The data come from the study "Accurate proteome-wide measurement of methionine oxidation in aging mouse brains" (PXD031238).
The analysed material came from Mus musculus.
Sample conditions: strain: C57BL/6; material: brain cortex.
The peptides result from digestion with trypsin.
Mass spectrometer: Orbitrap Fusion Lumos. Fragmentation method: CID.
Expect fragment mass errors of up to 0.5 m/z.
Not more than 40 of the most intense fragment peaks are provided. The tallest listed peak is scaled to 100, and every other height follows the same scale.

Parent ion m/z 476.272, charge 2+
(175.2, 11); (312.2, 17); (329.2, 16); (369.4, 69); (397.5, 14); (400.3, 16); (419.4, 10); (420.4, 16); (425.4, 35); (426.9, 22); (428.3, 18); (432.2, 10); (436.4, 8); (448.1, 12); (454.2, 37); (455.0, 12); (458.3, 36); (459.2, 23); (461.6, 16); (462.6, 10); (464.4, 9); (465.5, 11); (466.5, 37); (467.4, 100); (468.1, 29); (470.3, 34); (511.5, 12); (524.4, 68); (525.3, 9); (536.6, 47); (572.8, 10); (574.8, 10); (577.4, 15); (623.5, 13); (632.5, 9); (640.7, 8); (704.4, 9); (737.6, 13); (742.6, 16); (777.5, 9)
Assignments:
175.2 y1
425.4 y3
524.4 y4
623.5 y5
737.6 y6
369.4 y6++
426.9 y7++
329.2 b3
428.3 b4
777.5 b7
400.3 a4
312.2 y2 or b3-NH3
467.4 precursor-H2O++
525.3 y4 M+1
Peptide: VDNVVLHR
Confidence: 99%
Modified residues: none
Formula: C41H70N14O12
Species: Mus musculus